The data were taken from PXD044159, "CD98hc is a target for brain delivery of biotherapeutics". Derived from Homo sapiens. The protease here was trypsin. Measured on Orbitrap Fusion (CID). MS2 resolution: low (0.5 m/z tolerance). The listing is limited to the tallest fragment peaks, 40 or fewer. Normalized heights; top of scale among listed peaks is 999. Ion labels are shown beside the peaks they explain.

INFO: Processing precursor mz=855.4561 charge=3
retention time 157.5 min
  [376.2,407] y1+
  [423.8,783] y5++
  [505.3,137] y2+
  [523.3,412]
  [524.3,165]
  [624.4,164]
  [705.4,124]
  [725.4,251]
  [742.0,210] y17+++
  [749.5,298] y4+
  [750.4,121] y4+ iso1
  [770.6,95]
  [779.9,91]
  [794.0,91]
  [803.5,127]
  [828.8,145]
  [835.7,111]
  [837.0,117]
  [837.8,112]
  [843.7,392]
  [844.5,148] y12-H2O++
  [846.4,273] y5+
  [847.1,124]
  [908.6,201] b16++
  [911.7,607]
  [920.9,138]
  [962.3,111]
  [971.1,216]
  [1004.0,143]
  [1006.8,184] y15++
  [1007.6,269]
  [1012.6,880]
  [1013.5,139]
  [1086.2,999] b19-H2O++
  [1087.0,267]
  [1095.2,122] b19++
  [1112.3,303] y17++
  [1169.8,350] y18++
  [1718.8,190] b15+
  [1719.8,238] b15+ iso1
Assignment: IIDPLPPIDHSEIDYPPFEK[TMT6plex]
P(correct): 0.90
Runners-up: none close
Mods: a TMT 6/10/11-plex tag on K20; Calculated monoisotopic mass: 2563.3413 Da; Error: +2.0 ppm; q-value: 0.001; Protein's organism: Homo sapiens; Precursor neutral mass: 2563.346 Da; Order taken from the database: P4-L5, P6-Y15, P17-F18